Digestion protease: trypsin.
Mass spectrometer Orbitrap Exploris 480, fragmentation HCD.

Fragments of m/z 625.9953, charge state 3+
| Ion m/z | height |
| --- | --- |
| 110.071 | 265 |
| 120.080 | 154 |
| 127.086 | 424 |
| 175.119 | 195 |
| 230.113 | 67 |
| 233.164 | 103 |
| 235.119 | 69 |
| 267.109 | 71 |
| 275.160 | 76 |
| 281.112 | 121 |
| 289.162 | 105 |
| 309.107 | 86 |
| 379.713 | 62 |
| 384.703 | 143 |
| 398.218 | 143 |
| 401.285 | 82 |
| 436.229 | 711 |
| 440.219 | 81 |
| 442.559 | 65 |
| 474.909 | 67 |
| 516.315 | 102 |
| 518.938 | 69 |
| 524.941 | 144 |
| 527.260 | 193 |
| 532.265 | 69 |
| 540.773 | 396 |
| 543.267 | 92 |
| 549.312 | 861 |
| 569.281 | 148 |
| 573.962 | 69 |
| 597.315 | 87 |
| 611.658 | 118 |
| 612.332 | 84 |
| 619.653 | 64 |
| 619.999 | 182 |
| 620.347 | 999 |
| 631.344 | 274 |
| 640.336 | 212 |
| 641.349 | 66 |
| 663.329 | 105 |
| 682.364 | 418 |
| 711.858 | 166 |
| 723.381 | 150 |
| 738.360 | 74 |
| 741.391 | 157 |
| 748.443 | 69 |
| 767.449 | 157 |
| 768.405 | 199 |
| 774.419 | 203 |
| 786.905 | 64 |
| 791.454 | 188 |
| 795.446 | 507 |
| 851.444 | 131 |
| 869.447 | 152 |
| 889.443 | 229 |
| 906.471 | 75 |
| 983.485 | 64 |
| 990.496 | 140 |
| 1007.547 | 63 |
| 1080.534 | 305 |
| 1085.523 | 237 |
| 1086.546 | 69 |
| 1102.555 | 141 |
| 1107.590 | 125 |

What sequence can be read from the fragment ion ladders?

Since the precursor at m/z 625.9953 has charge 3+, its neutral mass is 1874.964 Da.

y series, read from the C-terminus, beginning at water plus a proton (19.018):
y1 175.119: +156.101 = R
y2 289.162: +114.043 = N
y3 436.229: +147.067 = F
y4 549.312: +113.083 = L/I
y5 620.347: +71.035 = A
y6 791.454: +171.107 = K(+43.01)
y7 906.471: +115.017 = D
Gap from the last y ion to MH+: 969.50 = a stretch that the mass alone does not identify

The b series goes from the N-terminus, and its starting value is a proton (1.007):
b? 398.218: +397.211 = a stretch that the mass alone does not identify
b? 527.260: +129.042 = E
b? 640.336: +113.076 = L/I
b? 741.391: +101.055 = T
b? 869.447: +128.056 = Q
b? 1085.523: +216.076 = a mass that would fit D + T, or E + S

Across the two ladders, b 869.447 to the complement of y 906.471: 101.06 = T

Combined: [397.211 Da]ELTQTDK[+43.0058]ALFNR. These steps give only the mass of each gap. Read L as L or I.

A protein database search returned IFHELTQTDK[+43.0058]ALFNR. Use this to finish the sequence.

The gap of 397.211 is IFH, calculated 397.211.
Calculated mass 1874.964 Da; observed 1874.964 Da.

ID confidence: fairly high
Labelled peaks:
* 175.119 = y1
* 289.162 = y2
* 436.229 = y3
* 549.312 = y4
* 275.160 = y4++
* 620.347 = y5
* 791.454 = y6
* 906.471 = y7
* 398.218 = b3
* 527.260 = b4
* 640.336 = b5
* 741.391 = b6
* 869.447 = b7
* 1085.523 = b9
* 543.267 = b9++
* 774.419 = y6-NH3
* 889.443 = y7-NH3
* 990.496 = y8-NH3
* 723.381 = b6-H2O
* 233.164 = a2
* 619.999 = p-H2O+++
* 230.113 = internal TQ
* 267.109 = internal HE
* 110.071 = imm. H
* 120.080 = imm. F